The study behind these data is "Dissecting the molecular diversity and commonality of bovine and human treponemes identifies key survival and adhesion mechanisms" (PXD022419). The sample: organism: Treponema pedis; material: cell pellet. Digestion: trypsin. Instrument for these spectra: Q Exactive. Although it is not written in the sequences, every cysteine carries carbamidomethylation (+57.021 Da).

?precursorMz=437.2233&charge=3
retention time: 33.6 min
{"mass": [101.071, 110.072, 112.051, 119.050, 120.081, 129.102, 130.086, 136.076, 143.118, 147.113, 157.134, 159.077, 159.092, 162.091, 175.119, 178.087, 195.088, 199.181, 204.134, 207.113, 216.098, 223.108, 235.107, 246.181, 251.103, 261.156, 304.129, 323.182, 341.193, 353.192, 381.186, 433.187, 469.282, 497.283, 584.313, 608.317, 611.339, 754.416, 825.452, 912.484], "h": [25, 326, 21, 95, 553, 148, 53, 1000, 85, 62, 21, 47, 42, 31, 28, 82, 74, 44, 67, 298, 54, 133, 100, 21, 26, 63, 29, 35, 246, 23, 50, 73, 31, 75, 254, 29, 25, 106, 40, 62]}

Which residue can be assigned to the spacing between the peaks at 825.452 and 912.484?
Gap 87.032: serine (S), residue mass 87.032.

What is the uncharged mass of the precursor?
1308.648 Da, the result of (m/z minus 1.00728) times 3.

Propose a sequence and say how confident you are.
YSFSAGISGVHGK
Est. probability: 99%
Next best: none

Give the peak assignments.
- 147.11: y1
- 204.13: y2
- 341.19: y3
- 497.28: y5
- 584.31: y6
- 754.42: y8
- 825.45: y9
- 912.48: y10
- 251.10: b2
- 129.10: y1-H2O
- 130.09: y1-NH3
- 323.18: y3-H2O
- 223.11: a2
- 159.08: internal SA
- 195.09: internal HG
- 207.11: internal SF-CO
- 216.10: internal SAG
- 235.11: internal SF
- 381.19: internal SGVH
- 110.07: imm(H)
- 120.08: imm(F)
- 136.08: imm(Y)

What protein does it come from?
UDP-N-acetylmuramate--L-alanine ligase (murC, S5ZV68, Treponema pedis), residues 114 to 126.